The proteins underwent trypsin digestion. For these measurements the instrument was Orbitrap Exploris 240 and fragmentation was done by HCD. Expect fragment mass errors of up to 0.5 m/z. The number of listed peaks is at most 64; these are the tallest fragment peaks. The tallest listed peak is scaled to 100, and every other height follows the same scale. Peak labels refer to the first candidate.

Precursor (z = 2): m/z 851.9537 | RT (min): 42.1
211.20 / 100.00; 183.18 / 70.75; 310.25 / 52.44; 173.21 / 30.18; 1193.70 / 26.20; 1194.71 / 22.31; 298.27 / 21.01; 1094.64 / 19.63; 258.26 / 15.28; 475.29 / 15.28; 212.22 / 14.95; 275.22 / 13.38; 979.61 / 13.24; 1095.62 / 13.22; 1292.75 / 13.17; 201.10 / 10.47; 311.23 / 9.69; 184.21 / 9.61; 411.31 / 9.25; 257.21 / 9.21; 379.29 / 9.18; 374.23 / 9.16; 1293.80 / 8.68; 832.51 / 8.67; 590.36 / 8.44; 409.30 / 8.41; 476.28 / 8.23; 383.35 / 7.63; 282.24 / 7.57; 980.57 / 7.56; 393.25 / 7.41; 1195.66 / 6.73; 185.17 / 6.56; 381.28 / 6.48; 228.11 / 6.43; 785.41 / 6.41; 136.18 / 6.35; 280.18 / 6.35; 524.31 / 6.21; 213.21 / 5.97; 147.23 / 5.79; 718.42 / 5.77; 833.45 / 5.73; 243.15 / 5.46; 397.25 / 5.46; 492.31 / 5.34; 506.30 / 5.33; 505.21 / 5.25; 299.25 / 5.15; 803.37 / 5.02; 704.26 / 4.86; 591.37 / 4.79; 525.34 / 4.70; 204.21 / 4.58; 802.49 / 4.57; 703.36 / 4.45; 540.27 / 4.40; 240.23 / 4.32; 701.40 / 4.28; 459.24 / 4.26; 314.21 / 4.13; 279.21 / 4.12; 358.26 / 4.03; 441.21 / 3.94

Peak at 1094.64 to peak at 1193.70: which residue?
Delta = 99.06; match: valine (V) (residue mass 99.07).

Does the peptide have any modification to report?
Negative.

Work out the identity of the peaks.
147.23	y(1)
275.22	y(2)
374.23	y(3)
475.29	y(4)
590.36	y(5)
718.42	y(6)
832.51	y(7)
979.61	y(8)
1094.64	y(9)
1193.70	y(10)
1292.75	y(11)
703.36	y(12)(2+)
201.10	b(2)
298.27	b(3)
411.31	b(4)
257.21	y(2)-H2O
258.26	y(2)-NH3
701.40	y(6)-NH3
183.18	b(2)-H2O
280.18	b(3)-H2O
393.25	b(4)-H2O
492.31	b(5)-H2O
173.21	a(2)
383.35	a(4)
833.45	y(7) M+1
980.57	y(8) M+1
1194.71	y(10) M+1
1293.80	y(11) M+1

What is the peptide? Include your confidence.
SLPLVVDFNQDTVQK
Confidence: high
Other contenders: -